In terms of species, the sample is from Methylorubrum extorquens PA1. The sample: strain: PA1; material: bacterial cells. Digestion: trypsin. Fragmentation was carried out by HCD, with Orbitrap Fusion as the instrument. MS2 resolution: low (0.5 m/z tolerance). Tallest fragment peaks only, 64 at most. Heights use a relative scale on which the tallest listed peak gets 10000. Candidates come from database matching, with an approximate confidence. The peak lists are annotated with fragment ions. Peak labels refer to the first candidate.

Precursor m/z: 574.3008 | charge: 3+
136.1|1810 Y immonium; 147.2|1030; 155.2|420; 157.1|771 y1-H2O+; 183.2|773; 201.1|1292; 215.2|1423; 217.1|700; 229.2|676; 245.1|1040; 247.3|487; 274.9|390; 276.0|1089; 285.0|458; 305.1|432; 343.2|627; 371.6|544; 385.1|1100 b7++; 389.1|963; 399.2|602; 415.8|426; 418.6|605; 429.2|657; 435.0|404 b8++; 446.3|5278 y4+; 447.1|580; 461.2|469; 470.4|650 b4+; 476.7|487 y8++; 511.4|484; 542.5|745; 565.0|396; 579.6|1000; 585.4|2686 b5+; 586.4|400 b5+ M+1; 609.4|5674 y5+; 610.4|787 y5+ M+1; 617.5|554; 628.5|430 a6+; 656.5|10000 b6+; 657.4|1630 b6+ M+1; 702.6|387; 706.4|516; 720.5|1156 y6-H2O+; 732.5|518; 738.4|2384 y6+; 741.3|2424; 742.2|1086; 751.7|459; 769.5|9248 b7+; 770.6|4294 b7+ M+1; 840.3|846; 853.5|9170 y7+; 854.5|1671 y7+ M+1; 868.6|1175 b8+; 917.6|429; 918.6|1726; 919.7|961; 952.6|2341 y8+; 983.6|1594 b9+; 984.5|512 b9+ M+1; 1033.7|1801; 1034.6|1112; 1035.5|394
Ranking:
1. RAEIDALVDEYGLTR: 99%
Mods: none | Chemical formula: C74H121N21O26 | Calculated monoisotopic mass: 1719.8792 Da | Explained intensity: 68% | Bonds covered: 8 of 14 | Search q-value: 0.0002 | Taxon: Methylorubrum extorquens